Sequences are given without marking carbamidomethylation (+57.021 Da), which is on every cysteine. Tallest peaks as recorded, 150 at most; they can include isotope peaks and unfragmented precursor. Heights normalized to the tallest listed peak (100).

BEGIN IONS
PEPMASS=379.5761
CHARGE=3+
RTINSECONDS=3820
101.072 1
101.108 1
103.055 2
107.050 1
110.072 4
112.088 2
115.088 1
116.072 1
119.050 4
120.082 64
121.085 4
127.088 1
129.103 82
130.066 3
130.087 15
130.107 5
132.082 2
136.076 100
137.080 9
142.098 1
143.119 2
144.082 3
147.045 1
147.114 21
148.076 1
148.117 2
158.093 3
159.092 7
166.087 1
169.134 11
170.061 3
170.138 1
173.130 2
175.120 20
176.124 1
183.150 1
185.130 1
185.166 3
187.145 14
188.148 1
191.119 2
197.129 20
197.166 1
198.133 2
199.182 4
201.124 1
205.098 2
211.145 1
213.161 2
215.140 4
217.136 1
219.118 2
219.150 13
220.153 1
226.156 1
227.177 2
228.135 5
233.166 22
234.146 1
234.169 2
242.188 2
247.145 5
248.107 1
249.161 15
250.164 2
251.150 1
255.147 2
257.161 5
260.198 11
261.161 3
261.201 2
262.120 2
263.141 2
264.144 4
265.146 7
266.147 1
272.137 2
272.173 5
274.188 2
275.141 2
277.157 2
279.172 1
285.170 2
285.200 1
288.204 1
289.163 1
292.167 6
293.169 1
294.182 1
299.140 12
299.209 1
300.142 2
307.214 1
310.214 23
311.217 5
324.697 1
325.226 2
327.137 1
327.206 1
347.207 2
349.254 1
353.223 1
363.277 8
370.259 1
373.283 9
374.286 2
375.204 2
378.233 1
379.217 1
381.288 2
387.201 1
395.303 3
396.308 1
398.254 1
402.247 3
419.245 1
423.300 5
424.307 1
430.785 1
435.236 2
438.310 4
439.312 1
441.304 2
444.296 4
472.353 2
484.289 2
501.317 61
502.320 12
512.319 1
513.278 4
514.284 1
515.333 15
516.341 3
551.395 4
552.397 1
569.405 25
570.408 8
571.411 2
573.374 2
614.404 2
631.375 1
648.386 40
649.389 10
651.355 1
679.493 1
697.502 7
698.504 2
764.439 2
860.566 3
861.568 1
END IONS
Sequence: LYYKPVLLK
Match probability: 0.99
Modified residues: none | Elemental formula: C58H93N11O12 | Calculated mass: 1135.7005 Da | Precursor mass error: +5.2 ppm | Cleavages seen: 8 of 8 | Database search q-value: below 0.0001 | Organism: Candida albicans
Matched peaks: 101.108 (K immonium), 129.103 (y1-H2O+), 130.087 (y1-NH3+), 130.107 (y1-H2O+ isotope), 136.076 (Y immonium), 137.080 (Y immonium isotope), 147.114 (y1+), 148.117 (y1+ isotope), 187.145 (y3++), 242.188 (y2-H2O+), 249.161 (a2+), 250.164 (a2+ isotope), 260.198 (y2+), 261.201 (y2+ isotope), 277.157 (b2+), 310.214 (PVL internal), 311.217 (PVL internal isotope), 325.226 (KPV internal), 349.254 (y6++), 373.283 (y3+), 374.286 (y3+ isotope), 423.300 (PVLL internal), 424.307 (PVLL internal isotope), 430.785 (y7++), 438.310 (KPVL internal), 439.312 (KPVL internal isotope), 472.353 (y4+), 512.319 (y8++), 569.405 (y5+), 570.408 (y5+ isotope), 571.411 (y5+ 2nd isotope), 697.502 (y6+), 698.504 (y6+ isotope), 764.439 (b6+), 860.566 (y7+), 861.568 (y7+ isotope)
Probably mixed in: RGALDWYPR (3+, m/z 378.54): 175.120 (y1+), 272.173 (y2+), 285.170 (b3+), 398.254 (b4+), 435.236 (y3+), 513.278 (b5+)

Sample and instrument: Derived from Candida albicans. Recorded for this sample: material: isolated mitochondria; extract: FASP trypsin digest. Enzyme: trypsin. The spectra come from LTQ Orbitrap Elite, and fragmentation was by HCD.